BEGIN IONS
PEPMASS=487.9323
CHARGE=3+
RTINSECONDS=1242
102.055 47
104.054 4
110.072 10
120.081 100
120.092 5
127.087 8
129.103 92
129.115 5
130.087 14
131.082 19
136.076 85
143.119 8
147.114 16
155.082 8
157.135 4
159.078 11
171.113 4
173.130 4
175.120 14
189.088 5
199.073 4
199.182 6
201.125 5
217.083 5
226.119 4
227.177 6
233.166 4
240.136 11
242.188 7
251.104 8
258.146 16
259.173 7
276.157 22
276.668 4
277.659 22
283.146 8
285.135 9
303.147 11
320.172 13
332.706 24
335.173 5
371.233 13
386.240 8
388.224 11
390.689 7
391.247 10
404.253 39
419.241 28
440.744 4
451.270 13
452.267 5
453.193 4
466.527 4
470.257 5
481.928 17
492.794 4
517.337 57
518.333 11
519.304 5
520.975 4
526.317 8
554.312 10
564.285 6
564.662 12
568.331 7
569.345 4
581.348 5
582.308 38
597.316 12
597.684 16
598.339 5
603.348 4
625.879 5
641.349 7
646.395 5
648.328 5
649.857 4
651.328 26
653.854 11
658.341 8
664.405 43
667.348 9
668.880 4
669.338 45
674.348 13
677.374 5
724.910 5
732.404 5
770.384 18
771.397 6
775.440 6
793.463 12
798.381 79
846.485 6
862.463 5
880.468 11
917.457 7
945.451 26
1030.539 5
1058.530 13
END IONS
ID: YRVYSEFLKEK (0.99)
Modifications: none
Monoisotopic mass: 1460.7664 Da
Error: +5.9 ppm
Backbone bonds with an ion: 10 of 10
Source protein: Radical SAM core domain-containing protein (SAMN02745219_02211, A0A1M6I5S7)
Position in protein: 8-18
Observed mass: 1460.775 Da
Fragment matches:
147.11 y1
276.16 y2
404.25 y3
517.34 y4
259.17 y4++
664.41 y5
332.71 y5++
440.74 y7++
649.86 y10++
320.17 b2
419.24 b3
582.31 b4
669.34 b5
335.17 b5++
798.38 b6
945.45 b7
1058.53 b8
658.34 b10++
129.10 y1-H2O
130.09 y1-NH3
258.15 y2-H2O
386.24 y3-H2O
646.40 y5-H2O
775.44 y6-H2O
388.22 y6-H2O++
862.46 y7-H2O
641.35 y10-NH3++
303.15 b2-NH3
283.15 b4-NH3++
651.33 b5-H2O
390.69 b6-H2O++
391.25 a3
554.31 a4
770.38 a6
917.46 a7
1030.54 a8
481.93 p-H2O+++
189.09 internal-SE-CO
199.07 internal-SE-H2O
217.08 internal-SE
242.19 internal-LK
251.10 internal-YS
371.23 internal-LKE
102.06 imm(E)
120.08 imm(F)
129.12 imm(R)
136.08 imm(Y)

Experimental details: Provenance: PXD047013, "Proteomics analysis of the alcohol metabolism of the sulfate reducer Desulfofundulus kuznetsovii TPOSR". Organism: Desulfofundulus sp. TPOSR. Experimental condition: strain: TPOSR (DSM 110707); genome: GCF_011393055.1; material: cells; treatment: lactate (20 mM) as electron donor; time: mid-exponential phase. The proteins underwent trypsin digestion. Note that the data were acquired on Orbitrap Exploris 480 with HCD fragmentation.